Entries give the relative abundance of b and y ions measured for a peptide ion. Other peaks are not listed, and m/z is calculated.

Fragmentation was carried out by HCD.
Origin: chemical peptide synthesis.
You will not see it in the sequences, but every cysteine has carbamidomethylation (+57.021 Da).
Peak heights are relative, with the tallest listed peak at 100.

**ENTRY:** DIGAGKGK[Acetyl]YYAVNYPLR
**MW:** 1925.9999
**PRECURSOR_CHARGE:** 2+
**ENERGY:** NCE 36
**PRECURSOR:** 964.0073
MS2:
175.119 <30> y1 / 229.118 <38> b2 / 286.140 <50> b3 / 357.177 <5> b4 / 385.256 <31> y3 / 414.198 <5> b5 / 548.319 <15> y4 / 599.315 <6> b7 /
662.362 <28> y5 / 757.412 <5> y12²⁺ / 761.430 <19> y6 / 769.420 <11> b8 / 785.922 <4> y13²⁺ / 832.468 <41> y7 / 995.531 <64> y8 / 1158.594 <67> y9 /
1328.700 <26> y10 / 1385.721 <100> y11 / 1570.838 <13> y13

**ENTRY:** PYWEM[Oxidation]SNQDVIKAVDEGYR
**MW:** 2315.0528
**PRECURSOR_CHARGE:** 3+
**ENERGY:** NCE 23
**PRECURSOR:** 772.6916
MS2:
261.123 <40> b2 / 524.246 <40> y4 / 754.348 <20> b12²⁺ / 809.379 <20> y7 / 870.915 <40> y15²⁺ / 896.914 <40> b15²⁺ / 935.436 <40> y16²⁺ / 1028.476 <100> y17²⁺

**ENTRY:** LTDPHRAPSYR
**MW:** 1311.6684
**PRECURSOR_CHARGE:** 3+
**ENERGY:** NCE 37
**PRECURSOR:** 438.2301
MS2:
175.119 <16> y1 / 215.139 <2> b2 / 375.206 <4> y6²⁺ / 425.214 <1> y3 / 443.736 <10> y7²⁺ / 492.262 <100> y8²⁺ / 522.267 <7> y4 / 549.776 <3> y9²⁺ /
593.304 <12> y5 / 600.299 <8> y10²⁺

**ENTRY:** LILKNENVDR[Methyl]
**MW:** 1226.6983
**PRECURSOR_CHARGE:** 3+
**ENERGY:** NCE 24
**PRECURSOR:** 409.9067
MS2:
189.135 <7> y1 / 227.175 <11> b2 / 304.162 <6> y2 / 356.224 <2> b6²⁺ / 403.230 <6> y3 / 444.730 <26> y7²⁺ / 501.272 <100> y8²⁺ / 517.273 <7> y4 /
557.814 <24> y9²⁺ / 646.315 <5> y5 / 760.358 <33> y6 / 888.453 <3> y7

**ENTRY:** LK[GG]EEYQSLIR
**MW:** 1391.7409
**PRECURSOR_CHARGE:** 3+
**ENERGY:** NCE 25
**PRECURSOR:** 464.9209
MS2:
175.119 <8> y1 / 201.147 <1> y3²⁺ / 243.140 <1> b3²⁺ / 244.663 <3> y4²⁺ / 288.203 <18> y2 / 307.661 <3> b4²⁺ / 308.692 <3> y5²⁺ / 356.229 <5> b2 /
389.193 <7> b5²⁺ / 390.224 <2> y6²⁺ / 401.287 <19> y3 / 485.272 <4> b3 / 488.319 <100> y4 / 496.738 <2> b7²⁺ / 614.314 <31> b4 / 616.378 <21> y5 /
640.336 <2> y9²⁺ / 777.378 <18> b5 / 779.441 <1> y6 / 905.436 <2> b6 / 992.468 <1> b7

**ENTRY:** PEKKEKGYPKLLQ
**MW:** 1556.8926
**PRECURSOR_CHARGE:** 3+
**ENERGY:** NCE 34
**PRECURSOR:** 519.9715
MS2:
147.076 <100> y1 / 227.103 <30> b2 / 242.150 <3> b4²⁺ / 260.160 <24> y2 / 299.700 <7> y5²⁺ / 355.198 <7> b3 / 370.719 <26> b6²⁺ / 373.245 <4> y3 /
399.229 <6> b7²⁺ / 473.790 <3> y8²⁺ / 480.761 <30> b8²⁺ / 483.293 <5> b4 / 501.340 <3> y4 / 529.287 <7> b9²⁺ / 538.311 <5> y9²⁺ / 593.335 <24> b10²⁺ /
598.392 <49> y5 / 602.358 <12> y10²⁺ / 612.335 <5> b5 / 649.877 <45> b11²⁺ / 666.406 <25> y11²⁺ / 706.419 <65> b12²⁺ / 730.927 <18> y12²⁺ / 740.430 <2> b6 /
761.456 <4> y6 / 797.452 <2> b7 / 818.477 <8> y7 / 946.572 <3> y8 / 960.515 <13> b8 / 1075.615 <4> y9 / 1203.710 <2> y10

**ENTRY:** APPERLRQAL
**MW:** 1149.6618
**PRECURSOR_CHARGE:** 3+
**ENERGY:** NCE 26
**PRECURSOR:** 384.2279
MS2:
169.097 <4> b2 / 378.746 <2> y6²⁺ / 443.267 <1> y7²⁺ / 491.793 <100> y8²⁺ / 540.320 <24> y9²⁺

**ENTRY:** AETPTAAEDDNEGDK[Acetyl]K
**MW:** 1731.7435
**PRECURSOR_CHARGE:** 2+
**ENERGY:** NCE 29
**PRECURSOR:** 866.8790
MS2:
147.113 <4> y1 / 201.087 <35> b2 / 302.135 <16> b3 / 317.218 <25> y2 / 489.267 <16> y4 / 571.272 <4> b6 / 716.315 <100> y13²⁺ / 732.352 <10> y6 /
766.839 <30> y14²⁺ / 847.379 <14> y7 / 962.406 <27> y8 / 1091.449 <26> y9 / 1162.486 <50> y10 / 1233.523 <30> y11 / 1334.571 <14> y12 / 1431.623 <22> y13

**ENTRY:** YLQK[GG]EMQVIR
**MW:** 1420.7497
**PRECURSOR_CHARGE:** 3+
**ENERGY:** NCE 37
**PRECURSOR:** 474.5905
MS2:
175.119 <100> y1 / 277.155 <21> b2 / 288.203 <48> y2 / 387.271 <84> y3 / 405.213 <9> b3 / 515.330 <84> y4 / 646.370 <70> y5 / 775.413 <62> y6 /
776.394 <22> b5 / 1017.551 <18> y7

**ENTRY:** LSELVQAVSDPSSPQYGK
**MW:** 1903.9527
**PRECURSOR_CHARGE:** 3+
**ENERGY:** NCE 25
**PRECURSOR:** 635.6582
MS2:
147.113 <55> y1 / 201.123 <51> b2 / 204.134 <14> y2 / 330.166 <63> b3 / 432.217 <41> y8²⁺ / 443.250 <31> b4 / 542.318 <33> b5 / 592.309 <16> y5 /
618.299 <24> y12²⁺ / 670.377 <22> b6 / 682.328 <49> y13²⁺ / 731.862 <12> y14²⁺ / 741.414 <90> b7 / 788.404 <12> y15²⁺ / 840.483 <16> b8 / 852.926 <14> y16²⁺ /
863.426 <100> y8 / 896.442 <24> y17²⁺ / 978.453 <18> y9 / 1042.542 <12> b10 / 1065.485 <55> y10

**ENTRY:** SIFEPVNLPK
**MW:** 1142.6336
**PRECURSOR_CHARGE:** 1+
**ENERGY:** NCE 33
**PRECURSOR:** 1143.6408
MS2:
147.113 <15> y1 / 201.123 <24> b2 / 244.166 <68> y2 / 348.192 <38> b3 / 357.250 <18> y3 / 471.293 <38> y4 / 477.234 <30> b4 / 667.414 <100> y6 /
787.398 <22> b7 / 900.483 <30> b8 / 943.525 <17> y8

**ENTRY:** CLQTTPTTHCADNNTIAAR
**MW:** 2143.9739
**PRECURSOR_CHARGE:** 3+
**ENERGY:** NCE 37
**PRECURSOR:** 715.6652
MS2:
175.119 <26> y1 / 246.156 <12> y2 / 274.122 <42> b2 / 317.193 <27> y3 / 402.181 <22> b3 / 430.277 <7> y4 / 531.325 <7> y5 / 621.786 <28> y11²⁺ /
672.310 <21> y12²⁺ / 759.411 <51> y7 / 771.360 <46> y14²⁺ / 821.884 <7> y15²⁺ / 874.438 <25> y8 / 945.475 <71> y9 / 1105.505 <100> y10 / 1242.564 <35> y11 /
1343.612 <8> y12

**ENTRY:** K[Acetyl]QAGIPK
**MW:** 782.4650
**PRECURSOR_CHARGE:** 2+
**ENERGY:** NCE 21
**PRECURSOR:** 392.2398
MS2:
147.113 <9> y1 / 244.166 <100> y2 / 299.171 <32> b2 / 357.250 <2> y3 / 370.208 <13> b3 / 414.271 <10> y4 / 427.230 <11> b4 / 485.308 <49> y5 /
540.314 <44> b5 / 613.367 <12> y6 / 637.367 <3> b6